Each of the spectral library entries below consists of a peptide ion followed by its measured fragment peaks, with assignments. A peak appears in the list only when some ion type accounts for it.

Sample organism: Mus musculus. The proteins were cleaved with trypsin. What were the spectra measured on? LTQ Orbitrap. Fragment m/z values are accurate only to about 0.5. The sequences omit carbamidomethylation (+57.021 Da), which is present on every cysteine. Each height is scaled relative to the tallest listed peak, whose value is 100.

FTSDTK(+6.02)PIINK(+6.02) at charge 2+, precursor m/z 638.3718
433.03 6 [b4-H2O+]
493.41 8 [y4+]
514.20 42 [y9++]
552.07 6 [b5+]
564.66 43 [y10++]
590.26 33 [y5+]
591.23 10 [y5+ M+1]
629.50 100 [precursor-H2O++]
724.36 10 [y6+]
825.48 28 [y7+]
940.48 7 [y8+]
1009.32 26 [b9+]
1027.48 27 [y9+]
How sure: near certain, 99%